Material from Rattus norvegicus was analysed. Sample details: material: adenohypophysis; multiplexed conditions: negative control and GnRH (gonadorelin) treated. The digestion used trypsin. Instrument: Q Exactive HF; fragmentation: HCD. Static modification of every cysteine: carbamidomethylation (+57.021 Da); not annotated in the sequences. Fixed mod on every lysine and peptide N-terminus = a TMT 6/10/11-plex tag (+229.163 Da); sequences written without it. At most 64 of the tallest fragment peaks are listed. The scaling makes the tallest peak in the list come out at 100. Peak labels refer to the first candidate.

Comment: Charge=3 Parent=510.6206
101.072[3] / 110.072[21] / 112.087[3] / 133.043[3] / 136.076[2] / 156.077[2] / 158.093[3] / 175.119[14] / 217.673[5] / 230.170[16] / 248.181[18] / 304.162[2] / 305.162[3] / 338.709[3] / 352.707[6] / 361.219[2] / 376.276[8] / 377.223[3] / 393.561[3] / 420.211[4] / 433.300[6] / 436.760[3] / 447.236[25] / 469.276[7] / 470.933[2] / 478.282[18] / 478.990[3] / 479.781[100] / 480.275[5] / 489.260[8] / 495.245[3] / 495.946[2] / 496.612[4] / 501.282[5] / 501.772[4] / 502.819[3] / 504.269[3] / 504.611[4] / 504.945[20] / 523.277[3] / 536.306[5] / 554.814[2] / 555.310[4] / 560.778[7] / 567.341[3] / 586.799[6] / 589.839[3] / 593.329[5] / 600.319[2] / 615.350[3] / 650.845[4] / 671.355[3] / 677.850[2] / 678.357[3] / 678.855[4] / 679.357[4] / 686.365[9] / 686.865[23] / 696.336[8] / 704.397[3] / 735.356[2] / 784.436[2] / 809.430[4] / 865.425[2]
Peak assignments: 376.276 is y1, 536.306 is y2, 696.336 is y3, 600.319 is y7²⁺, 361.219 is b4²⁺, 567.341 is b3-NH3, 704.397 is b4-NH3, 352.707 is b4-NH3²⁺, 489.260 is b6-NH3²⁺, 504.611 is p-H2O³⁺, 504.945 is p-NH3³⁺, 110.072 is imm. H, 112.087 is imm. R-NH3, 133.043 is imm. C(cam), 230.170 is whole tag
What it could be:
1) TRPHLCCK (99%)
Modifications: only the fixed ones | Mass error: +1.8 ppm | Matched intensity: 24% | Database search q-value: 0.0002 | Organism: Rattus norvegicus